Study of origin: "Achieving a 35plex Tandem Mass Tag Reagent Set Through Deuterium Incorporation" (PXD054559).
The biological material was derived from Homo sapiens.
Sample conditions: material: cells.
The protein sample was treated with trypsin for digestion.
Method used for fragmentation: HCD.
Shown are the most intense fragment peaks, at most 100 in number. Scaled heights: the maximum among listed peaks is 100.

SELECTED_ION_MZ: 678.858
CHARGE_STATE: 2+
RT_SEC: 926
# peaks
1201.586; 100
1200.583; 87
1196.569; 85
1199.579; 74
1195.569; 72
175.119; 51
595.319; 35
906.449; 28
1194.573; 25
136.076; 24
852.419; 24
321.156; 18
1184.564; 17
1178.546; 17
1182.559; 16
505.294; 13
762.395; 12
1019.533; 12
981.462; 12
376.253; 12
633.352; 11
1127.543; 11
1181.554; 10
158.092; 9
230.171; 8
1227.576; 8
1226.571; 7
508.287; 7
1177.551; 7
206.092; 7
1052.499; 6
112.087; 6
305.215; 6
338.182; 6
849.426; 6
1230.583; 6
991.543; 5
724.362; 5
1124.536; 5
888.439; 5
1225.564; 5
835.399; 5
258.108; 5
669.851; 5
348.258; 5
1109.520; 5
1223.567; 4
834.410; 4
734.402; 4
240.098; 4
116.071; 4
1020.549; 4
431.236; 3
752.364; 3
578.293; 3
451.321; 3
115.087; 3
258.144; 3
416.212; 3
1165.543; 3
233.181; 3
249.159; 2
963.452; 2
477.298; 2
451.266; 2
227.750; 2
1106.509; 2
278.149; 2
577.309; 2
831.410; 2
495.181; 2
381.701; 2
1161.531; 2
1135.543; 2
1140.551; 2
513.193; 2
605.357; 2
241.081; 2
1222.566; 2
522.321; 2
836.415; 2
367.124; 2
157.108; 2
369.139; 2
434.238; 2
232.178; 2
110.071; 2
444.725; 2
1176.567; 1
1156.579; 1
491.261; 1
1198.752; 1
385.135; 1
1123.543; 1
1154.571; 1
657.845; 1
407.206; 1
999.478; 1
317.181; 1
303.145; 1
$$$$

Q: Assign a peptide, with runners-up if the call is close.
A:
1. (+304.21)-AEQESGLYR | confident

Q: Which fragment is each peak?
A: 175.12: y1, 595.32: y5, 906.45: b6, 136.08: imm Y, 852.42: y7, 321.16: y2-NH3, 505.29: b2, 762.40: b4, 1019.53: b7, 981.46: y8, 376.25: b1, 633.35: b3, 158.09: y1-NH3, 508.29: y4, 112.09: imm R-NH3, 305.22: tag ion, 338.18: y2, 849.43: b5, 991.54: a7, 724.36: y6, 888.44: b6-H2O, 835.40: y7-NH3, 669.85: precursor-H2O++, 348.26: a1, 834.41: y7-H2O, 734.40: a4, 578.29: y5-NH3, 258.14: int SGL, 963.45: y8-H2O, 477.30: a2, 451.27: y3, 577.31: y5-H2O, 831.41: b5-H2O, 605.36: a3, 157.11: y1-H2O, 434.24: y3-NH3, 491.26: y4-NH3

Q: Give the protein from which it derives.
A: Midasin (MDN1, Q9NU22), residues 3546 to 3554.

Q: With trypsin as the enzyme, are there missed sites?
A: No.

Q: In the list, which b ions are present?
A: b1, b2, b3, b4, b5, b6 and b7.

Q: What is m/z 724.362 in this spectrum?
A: The ion y6 accounts for m/z 724.362: the last 6 residues (ESGLYR), charge 1+.